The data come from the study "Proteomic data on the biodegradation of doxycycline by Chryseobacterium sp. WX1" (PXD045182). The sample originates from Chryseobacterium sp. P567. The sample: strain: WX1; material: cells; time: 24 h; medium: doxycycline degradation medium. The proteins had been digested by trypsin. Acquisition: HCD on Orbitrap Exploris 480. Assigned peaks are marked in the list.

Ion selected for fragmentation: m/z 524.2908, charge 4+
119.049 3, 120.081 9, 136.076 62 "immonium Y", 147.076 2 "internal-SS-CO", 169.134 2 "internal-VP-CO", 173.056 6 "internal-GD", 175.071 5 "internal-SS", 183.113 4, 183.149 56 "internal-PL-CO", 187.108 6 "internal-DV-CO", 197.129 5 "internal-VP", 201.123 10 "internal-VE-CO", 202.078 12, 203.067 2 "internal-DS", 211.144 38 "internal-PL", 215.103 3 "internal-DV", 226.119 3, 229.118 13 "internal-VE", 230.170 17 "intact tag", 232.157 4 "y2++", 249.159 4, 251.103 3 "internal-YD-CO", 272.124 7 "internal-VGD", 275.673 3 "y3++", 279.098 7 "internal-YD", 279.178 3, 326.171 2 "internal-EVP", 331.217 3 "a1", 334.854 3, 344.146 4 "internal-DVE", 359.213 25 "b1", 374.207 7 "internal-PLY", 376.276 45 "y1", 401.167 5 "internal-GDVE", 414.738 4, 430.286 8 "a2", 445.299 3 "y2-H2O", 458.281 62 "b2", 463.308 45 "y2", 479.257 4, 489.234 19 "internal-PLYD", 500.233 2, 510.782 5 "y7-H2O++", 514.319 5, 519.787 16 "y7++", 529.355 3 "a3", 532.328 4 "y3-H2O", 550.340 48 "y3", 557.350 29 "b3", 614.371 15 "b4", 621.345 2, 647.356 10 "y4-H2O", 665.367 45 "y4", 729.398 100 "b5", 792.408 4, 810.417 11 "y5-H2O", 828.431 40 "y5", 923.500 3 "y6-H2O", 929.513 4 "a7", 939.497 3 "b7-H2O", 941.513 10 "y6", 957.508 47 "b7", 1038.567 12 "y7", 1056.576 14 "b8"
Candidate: [+229.1629]-EVVGDVEVPLYDSSK[+229.1629] - 0.99
Elemental formula: C88[13C]8H154N18[15N]2O31
Share of listed intensity explained: 93%